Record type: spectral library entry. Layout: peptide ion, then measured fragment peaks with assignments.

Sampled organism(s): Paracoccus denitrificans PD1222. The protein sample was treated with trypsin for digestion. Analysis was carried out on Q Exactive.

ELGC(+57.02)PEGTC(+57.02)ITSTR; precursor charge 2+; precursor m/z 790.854
133.044 16 (imm(C(cam)))
136.076 5
175.119 9 (y1+)
190.064 6
215.140 18 (a2+)
225.123 18 (b2-H2O+)
227.103 9 (internal-PE)
243.134 9 (b2+)
299.172 25
351.165 5
355.163 5
363.198 5 (y3+)
419.734 5
561.266 10 (y10++)
641.291 7 (y11++)
737.356 6 (y6+)
895.434 18 (y8+)
948.456 7
949.448 6
1121.528 100 (y10+)
1123.521 18
P(correct): 99%

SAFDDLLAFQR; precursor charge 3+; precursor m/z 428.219
91.058 2
97.147 1
102.055 2
120.081 24 (imm(F))
129.103 1
131.082 9 (a2+)
136.076 1
149.045 7
157.134 2
159.076 3 (b2+)
167.056 17
175.119 6 (y1+)
191.118 3
201.123 2
219.113 1
225.042 1
284.124 2
286.150 2 (y2-NH3+)
303.178 7 (y2+)
341.019 6
359.029 100
378.130 9 (internal-FDD)
450.246 13 (y3+)
521.285 27 (y4+)
536.202 2 (b5+)
634.367 7 (y5+)
P(correct): 99%